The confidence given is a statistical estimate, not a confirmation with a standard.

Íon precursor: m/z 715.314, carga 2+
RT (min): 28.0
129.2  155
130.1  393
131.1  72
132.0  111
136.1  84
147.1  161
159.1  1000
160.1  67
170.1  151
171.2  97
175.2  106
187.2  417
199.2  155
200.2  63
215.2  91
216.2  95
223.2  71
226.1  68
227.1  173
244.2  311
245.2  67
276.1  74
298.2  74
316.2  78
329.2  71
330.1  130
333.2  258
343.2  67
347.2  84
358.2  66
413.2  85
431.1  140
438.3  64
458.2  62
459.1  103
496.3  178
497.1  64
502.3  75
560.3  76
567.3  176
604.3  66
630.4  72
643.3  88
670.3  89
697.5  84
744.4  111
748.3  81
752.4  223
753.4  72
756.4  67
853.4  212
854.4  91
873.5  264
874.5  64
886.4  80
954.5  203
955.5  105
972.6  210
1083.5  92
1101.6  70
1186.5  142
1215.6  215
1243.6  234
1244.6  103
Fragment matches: 147.1 -> y1+ +K | 333.2 -> y2+ +W | 496.3 -> y3+ +Y | 567.3 -> y4+ +A | 752.4 -> y6+ +GQ | 853.4 -> y7+ +T | 954.5 -> y8+ +T | 1083.5 -> y9+ +E | 1186.5 -> y10+ +C | 1243.6 -> y11+ +G | 244.2 -> b2+ +WG | 347.2 -> b3+ +C | 129.2 -> y1-H2O+ | 130.1 -> y1-NH3+ | 316.2 -> y2-NH3+ | 226.1 -> b2-H2O+ | 227.1 -> b2-NH3+ | 329.2 -> b3-H2O+ | 330.1 -> b3-NH3+ | 458.2 -> b4-H2O+ | 459.1 -> b4-NH3+ | 216.2 -> a2+ | 136.1 -> immonium Y | 497.1 -> y3+ iso1 | 753.4 -> y6+ iso1 | 854.4 -> y7+ iso1 | 955.5 -> y8+ iso1 | 1244.6 -> y11+ iso1
Best match: WGCETTGQAYWK
Match confidence: 99%
Mods: none
Elemental formula: C65H88N16O19S
Share of listed intensity explained: 46%
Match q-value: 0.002
Observed mass: 1428.613 Da
Stretches of unproven order: G7-Q8

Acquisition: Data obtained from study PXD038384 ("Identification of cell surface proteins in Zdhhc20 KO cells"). The sample derives from Mus musculus. Conditions of this sample: material: pancreatic cancer cells; genotype: wild type (parental); extract: cell surface biotinylation enrichment. Digestion of the proteins employed trypsin. MS instrument: Orbitrap Fusion Lumos | fragmentation: HCD. Expect fragment mass errors of up to 0.5 m/z.